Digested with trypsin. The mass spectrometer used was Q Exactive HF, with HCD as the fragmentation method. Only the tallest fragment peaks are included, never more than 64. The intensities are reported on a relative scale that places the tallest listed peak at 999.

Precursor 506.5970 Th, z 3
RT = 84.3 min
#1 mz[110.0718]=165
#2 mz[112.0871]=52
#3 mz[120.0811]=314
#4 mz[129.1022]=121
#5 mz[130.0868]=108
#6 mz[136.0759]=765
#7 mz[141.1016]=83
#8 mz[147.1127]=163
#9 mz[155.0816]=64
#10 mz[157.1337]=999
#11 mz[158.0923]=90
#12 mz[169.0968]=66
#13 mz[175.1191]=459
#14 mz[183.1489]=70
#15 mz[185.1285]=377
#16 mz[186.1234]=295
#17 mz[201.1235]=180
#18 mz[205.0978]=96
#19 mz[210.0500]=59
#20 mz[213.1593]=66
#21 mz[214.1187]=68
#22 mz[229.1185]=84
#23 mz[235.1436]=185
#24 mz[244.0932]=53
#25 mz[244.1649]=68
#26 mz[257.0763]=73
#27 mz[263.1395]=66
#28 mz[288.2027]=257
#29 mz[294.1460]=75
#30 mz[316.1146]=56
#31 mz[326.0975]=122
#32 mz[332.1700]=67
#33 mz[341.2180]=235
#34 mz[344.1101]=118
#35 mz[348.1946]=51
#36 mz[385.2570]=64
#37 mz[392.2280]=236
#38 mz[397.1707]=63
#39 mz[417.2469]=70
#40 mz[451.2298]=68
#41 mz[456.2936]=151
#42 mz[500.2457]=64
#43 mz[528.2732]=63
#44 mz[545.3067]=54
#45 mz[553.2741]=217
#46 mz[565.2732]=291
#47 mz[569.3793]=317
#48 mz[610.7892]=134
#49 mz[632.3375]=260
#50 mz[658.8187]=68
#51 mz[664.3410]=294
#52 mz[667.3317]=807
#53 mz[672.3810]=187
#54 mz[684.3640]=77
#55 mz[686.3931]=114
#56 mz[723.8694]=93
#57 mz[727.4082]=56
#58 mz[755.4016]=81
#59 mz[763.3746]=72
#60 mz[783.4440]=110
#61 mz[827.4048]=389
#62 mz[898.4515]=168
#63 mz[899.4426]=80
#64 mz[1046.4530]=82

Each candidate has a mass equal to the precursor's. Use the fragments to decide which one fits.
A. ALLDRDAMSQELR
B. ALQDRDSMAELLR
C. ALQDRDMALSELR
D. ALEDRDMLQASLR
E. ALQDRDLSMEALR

Candidate A.

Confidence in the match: 99%
Fragment assignments: y1 at 175.1191, y2 at 288.2027, y3 at 417.2469, y4 at 545.3067, y5 at 632.3375, y6 at 763.3746, y9++ at 553.2741, y10++ at 610.7892, y11++ at 667.3317, y12++ at 723.8694, b2 at 185.1285, b6 at 684.3640, b7 at 755.4016, y1-NH3 at 158.0923, y4-NH3 at 528.2732, y11-NH3++ at 658.8187, a2 at 157.1337, a7 at 727.4082, internal LDRD at 500.2457, immonium R-NH3 at 112.0871